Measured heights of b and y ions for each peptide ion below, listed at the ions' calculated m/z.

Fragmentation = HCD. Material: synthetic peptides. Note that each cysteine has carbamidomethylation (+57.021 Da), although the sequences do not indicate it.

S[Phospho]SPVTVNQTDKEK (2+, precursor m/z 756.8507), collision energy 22
147.113 : 0.040 y1
404.250 : 0.110 y3
451.159 : 0.100 b4
620.325 : 0.030 y5
629.836 : 1.000 y11++
651.275 : 0.020 b6
765.318 : 0.030 b7
862.427 : 0.160 y7
961.495 : 0.120 y8
1062.543 : 0.210 y9
1109.451 : 0.050 b10

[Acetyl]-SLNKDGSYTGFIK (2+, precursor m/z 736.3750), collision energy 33
147.113 : 0.760 y1
260.197 : 0.580 y2
357.177 : 0.080 b3
407.265 : 0.190 y3
464.287 : 0.380 y4
485.272 : 0.040 b4
504.735 : 0.030 b9++
533.246 : 0.030 b10++
558.290 : 0.330 y10++
565.334 : 0.300 y5
600.299 : 0.270 b5
615.312 : 0.300 y11++
657.320 : 0.070 b6
671.854 : 0.140 y12++
728.398 : 0.270 y6
744.352 : 0.060 b7
815.430 : 0.130 y7
872.451 : 0.670 y8
907.416 : 0.030 b8
987.478 : 1.000 y9
1065.485 : 0.120 b10
1115.573 : 0.320 y10
1212.553 : 0.100 b11
1229.616 : 0.210 y11
1325.637 : 0.020 b12

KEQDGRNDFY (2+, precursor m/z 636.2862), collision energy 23
182.081 : 0.100 y1
258.145 : 0.080 b2
329.150 : 0.210 y2
386.203 : 0.060 b3
414.702 : 0.030 b7++
472.215 : 1.000 b8++
501.230 : 0.490 b4
507.717 : 0.030 y8++
545.749 : 1.000 b9++
572.239 : 0.050 y9++
714.353 : 0.050 b6
771.342 : 0.570 y6
828.396 : 0.020 b7
886.369 : 0.160 y7
943.423 : 0.160 b8
1014.428 : 0.430 y8
1090.491 : 0.030 b9
1143.470 : 0.610 y9

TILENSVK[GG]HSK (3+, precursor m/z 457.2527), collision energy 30
147.113 : 0.040 y1
215.139 : 0.520 b2
234.145 : 0.110 y2
328.223 : 0.010 b3
356.709 : 0.010 y5++
371.204 : 0.150 y3
400.225 : 0.060 y6++
457.246 : 0.270 y7++
521.767 : 0.260 y8++
578.309 : 1.000 y9++
613.342 : 0.240 y4
634.852 : 0.060 y10++
712.410 : 0.100 y5
799.442 : 0.150 y6
913.485 : 0.300 y7
1042.528 : 0.070 y8

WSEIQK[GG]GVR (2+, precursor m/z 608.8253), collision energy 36
175.119 : 0.290 y1
274.119 : 0.050 b2
274.187 : 0.050 y2
331.209 : 0.310 y3
403.161 : 0.090 b3
573.347 : 0.280 y4
701.405 : 0.540 y5
814.489 : 0.480 y6
943.532 : 0.610 y7
1030.564 : 1.000 y8